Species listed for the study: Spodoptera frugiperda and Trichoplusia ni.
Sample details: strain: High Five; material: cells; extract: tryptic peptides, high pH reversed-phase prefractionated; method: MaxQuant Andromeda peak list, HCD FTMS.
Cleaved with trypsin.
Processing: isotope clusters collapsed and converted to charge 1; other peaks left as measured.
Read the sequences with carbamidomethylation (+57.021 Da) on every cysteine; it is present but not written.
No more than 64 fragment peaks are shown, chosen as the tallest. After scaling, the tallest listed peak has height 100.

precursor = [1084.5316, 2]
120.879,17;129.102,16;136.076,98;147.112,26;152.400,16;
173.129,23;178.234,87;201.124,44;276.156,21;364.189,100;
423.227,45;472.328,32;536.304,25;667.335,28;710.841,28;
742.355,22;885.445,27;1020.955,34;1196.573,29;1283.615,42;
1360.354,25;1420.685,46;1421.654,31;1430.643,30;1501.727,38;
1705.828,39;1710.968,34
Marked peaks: y1 = 147.112, y2 = 276.156, y3 = 423.227, y4 = 536.304, y10 = 1196.573, y11 = 1283.615, y12 = 1420.685, y12^2 = 710.841, y15 = 1705.828, b2 = 201.124, b3 = 364.189, b8 = 885.445, b14 = 1501.727, y1-18 = 129.102, b14-18^2 = 742.355, a2 = 173.129, imm. Y = 136.076
Proposed sequence: SLYVGDLHSDITEAMLFEK [0.99]
PTMs: none | Chemical formula: C97H150N22O32S | Mass error: -1.0 ppm | Bond coverage: 11 of 18 | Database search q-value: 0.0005 | Measured neutral mass: 2167.049 Da | Stretches of unproven order: S1-L2, G5-L7, D10-A14